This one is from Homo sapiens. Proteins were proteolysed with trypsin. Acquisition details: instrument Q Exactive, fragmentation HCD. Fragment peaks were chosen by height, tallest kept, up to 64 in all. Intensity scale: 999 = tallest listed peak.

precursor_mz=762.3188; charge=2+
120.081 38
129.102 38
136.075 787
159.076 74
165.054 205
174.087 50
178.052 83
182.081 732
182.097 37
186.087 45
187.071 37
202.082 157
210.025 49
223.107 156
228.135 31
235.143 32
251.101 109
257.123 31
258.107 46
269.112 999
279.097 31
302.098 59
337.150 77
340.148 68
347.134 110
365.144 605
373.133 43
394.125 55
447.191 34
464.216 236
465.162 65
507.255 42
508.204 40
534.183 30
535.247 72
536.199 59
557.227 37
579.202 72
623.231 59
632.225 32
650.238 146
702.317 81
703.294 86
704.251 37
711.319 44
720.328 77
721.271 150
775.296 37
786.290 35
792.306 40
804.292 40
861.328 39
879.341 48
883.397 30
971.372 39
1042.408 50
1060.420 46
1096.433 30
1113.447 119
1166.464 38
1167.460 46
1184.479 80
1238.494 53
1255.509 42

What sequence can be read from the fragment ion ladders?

The precursor's neutral mass is 1522.623 Da, given m/z 762.3188 and charge 2+.

The y ions, taken from the C-terminus, build up from water plus a proton (19.018):
y1 182.081: +163.063 = Y
y2 269.112: +87.031 = S
y3 340.148: +71.036 = A
y? 804.292: +464.144 = a gap, not read here
y? 1060.420: +256.128 = a mass that would fit Q + Q
Gap between the last y ion and the whole peptide (MH+): 463.21 = a gap, not read here

Reading the b ions from the N-terminus, with a proton (1.007) as the start:
b2 202.082: +201.075 = possibly N + S
b3 365.144: +163.062 = Y
b4 464.216: +99.072 = V
b5 535.247: +71.031 = A
b7 720.328: +185.081 = possibly A + N, or G + Q
b8 883.397: +163.069 = Y
b10 1113.447: +230.050 = a mass that would fit D + D
b11 1184.479: +71.032 = A
b12 1255.509: +71.030 = A
What remains between the final b ion and the whole peptide (MH+, less water)? 250.11 = possibly S + Y

Together the steps give [201.075]YVA[185.081]Y[230.050]AASY, with each open stretch written as its mass.

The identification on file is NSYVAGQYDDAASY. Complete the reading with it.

Gap 201.075 -> NS (201.075)
Gap 185.081 -> GQ (185.080)
Gap 230.050 -> DD (230.054)
Total: 1522.621 Da calculated, 1522.623 Da from the precursor.

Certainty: 99%
Interpreted peaks: 136.075 immonium Y, 159.076 internal AS, 174.087 a(2), 182.081 y(1), 186.087 internal GQ, 187.071 internal DA, 202.082 b(2), 228.135 internal VAG, 251.101 y(2)-H2O, 257.123 internal AGQ, 258.107 internal DAA, 269.112 y(2), 279.097 internal YD, 302.098 internal DDA, 337.150 a(3), 340.148 y(3), 347.134 b(3)-H2O, 365.144 b(3), 373.133 internal DDAA, 394.125 internal YDD, 447.191 b(4)-NH3, 464.216 b(4), 465.162 internal YDDA, 507.255 a(5), 508.204 y(5)-H2O, 535.247 b(5), 623.231 y(6)-H2O, 702.317 b(7)-H2O, 703.294 b(7)-NH3, 720.328 b(7), 786.290 y(7)-H2O, 804.292 y(7), 883.397 b(8), 971.372 y(9)-H2O, 1042.408 y(10)-H2O, 1060.420 y(10), 1096.433 b(10)-NH3, 1113.447 b(10), 1166.464 b(11)-H2O, 1167.460 b(11)-NH3, 1184.479 b(11), 1238.494 b(12)-NH3, 1255.509 b(12)